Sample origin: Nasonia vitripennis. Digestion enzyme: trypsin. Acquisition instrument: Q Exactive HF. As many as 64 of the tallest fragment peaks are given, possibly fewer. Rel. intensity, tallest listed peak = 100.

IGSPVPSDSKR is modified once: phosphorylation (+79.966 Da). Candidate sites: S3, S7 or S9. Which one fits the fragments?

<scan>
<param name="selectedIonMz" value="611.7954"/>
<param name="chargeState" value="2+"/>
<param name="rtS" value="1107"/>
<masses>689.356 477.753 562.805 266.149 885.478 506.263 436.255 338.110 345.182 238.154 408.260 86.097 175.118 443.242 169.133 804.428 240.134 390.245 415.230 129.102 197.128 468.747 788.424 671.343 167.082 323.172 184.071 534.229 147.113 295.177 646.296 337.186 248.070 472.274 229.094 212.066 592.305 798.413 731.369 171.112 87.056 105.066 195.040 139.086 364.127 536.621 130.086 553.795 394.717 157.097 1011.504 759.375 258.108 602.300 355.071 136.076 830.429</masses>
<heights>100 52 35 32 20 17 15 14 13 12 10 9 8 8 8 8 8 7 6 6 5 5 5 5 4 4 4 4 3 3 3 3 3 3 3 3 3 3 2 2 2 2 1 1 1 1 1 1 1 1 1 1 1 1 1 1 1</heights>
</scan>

The site is S3: IGS[+79.9663]PVPSDSKR. S3 accounts for b3 at 338.110, y6 at 689.356 and y8 at 885.478, which S7 cannot do. S3 accounts for b3 at 338.110, y6 at 689.356 and y8 at 885.478, which S9 cannot do.

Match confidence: almost certain
What each peak is:
ion	m/z
y1	175.118
y3	390.245
y5	592.305
y6	689.356
y6++	345.182
y7	788.424
y7++	394.717
y8	885.478
y8++	443.242
b2	171.112
b3	338.110
b5	534.229
y6-H2O	671.343
y9-H3PO4++	477.753
y10-H3PO4++	506.263
b3-H3PO4	240.134
b4-H3PO4	337.186
b5-H3PO4	436.255
precursor-H3PO4++	562.805
int PV-CO	169.133
int PV	197.128
int S[+79.9663]PV	364.127
immonium L/I	86.097